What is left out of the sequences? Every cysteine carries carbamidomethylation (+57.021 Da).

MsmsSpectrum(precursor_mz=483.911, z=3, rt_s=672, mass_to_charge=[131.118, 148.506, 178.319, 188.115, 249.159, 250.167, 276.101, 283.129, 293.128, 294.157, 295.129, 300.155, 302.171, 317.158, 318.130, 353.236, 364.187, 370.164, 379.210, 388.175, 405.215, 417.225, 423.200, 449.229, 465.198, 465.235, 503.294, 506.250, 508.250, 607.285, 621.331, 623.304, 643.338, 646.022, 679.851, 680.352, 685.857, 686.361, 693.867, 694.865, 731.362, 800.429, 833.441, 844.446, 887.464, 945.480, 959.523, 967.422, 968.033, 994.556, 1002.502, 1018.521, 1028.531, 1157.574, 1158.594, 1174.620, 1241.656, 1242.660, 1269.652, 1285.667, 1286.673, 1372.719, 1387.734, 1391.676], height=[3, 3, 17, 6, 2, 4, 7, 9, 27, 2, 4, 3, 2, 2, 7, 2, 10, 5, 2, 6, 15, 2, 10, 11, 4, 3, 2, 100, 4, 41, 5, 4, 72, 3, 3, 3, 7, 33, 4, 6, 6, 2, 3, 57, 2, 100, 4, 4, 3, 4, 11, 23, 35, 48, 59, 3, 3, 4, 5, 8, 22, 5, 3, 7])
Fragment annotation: 623.304 [y5], 833.441 [y7 +PL], 417.225 [y7 2+], 1018.521 [y9 +GQ], 1174.620 [y10 +R], 294.157 [z2 +KY], 423.200 [z3 +E], 607.285 [z5 +SP], 945.480 [z8 +QPL], 1002.502 [z9 +G], 1158.594 [z10 +R], 1286.673 [z11 +Q], 276.101 [b2 +M(+15.99)Q], 293.128 [c2 +M(+15.99)Q], 449.229 [c3 +R], 506.250 [c4 +G], 731.362 [c6 +QP], 844.446 [c7 +L], 1028.531 [c9 +SP], 1157.574 [c10 +E], 1285.667 [c11 +K], 643.338 [c11 2+]
Interpretation: M(+15.99)QRGQPLSPEKY
Estimated confidence: 99%
Modifications: oxidation on M1
Calculated monoisotopic mass: 1448.7082 Da
Protein: Immunoglobulin heavy constant mu (IGHM, P01871)
Residues: 366-377
Residues the ladder does not order: S8-P9

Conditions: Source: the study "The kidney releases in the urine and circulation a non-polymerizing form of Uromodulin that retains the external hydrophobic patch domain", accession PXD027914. The analysed material came from Homo sapiens. Recorded for this sample: method: Orbitrap Fusion Lumos, chymotrypsin digest, EThcD. Protease used: chymotrypsin. Precursors were fragmented using EThcD.